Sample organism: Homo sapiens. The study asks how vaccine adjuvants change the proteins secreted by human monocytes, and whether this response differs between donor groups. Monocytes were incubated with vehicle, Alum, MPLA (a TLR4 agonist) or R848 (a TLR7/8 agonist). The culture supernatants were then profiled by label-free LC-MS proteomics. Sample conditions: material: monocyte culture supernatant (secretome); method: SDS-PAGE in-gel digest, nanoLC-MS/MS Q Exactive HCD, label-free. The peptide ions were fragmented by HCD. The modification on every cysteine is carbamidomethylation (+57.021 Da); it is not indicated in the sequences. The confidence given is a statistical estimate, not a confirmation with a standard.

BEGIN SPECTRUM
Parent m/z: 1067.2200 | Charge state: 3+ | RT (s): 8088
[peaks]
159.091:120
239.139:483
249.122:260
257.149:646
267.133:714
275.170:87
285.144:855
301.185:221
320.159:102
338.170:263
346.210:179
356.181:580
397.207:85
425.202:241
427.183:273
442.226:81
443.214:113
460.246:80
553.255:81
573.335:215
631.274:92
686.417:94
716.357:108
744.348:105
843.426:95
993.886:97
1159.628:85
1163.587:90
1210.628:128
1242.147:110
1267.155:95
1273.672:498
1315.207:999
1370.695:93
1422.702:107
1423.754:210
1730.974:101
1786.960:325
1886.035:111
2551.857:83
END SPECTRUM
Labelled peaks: [(275.17, "y2 +KQ"), (346.21, "y3 +A"), (460.25, "y4 +N"), (573.34, "y5 +I"), (686.42, "y6 +I"), (1273.67, "y11"), (1786.96, "y17"), (1886.04, "y18 +V"), (1159.63, "y22(2+)"), (1315.21, "y25(2+) +PDV"), (285.14, "b2 +[Acetyl]-EL"), (356.18, "b3 +A"), (443.21, "b4 +S"), (1370.70, "b26(2+)"), (267.13, "b2-18"), (338.17, "b3-18"), (425.20, "b4-18"), (553.26, "b5-18"), (257.15, "a2"), (427.18, "int(PDVD)"), (631.27, "int(PDVDGF)")]
Candidates, best first: {"[Acetyl]-ELASQPDVDGFLVGGASLKPEFVDIINAKQ": "90%"}
PTMs: acetylation on the N-terminus; Calculated mass: 3198.6449 Da; Precursor mass error: -2.1 ppm; Intensity explained: 71%; Backbone bonds with an ion: 13 of 29; Protein match: Triosephosphate isomerase (TPI1, P60174); Residues the ladder does not order: E1-L2, P6-V8, D9-L12, G14-K19, P20-D24, K29-Q30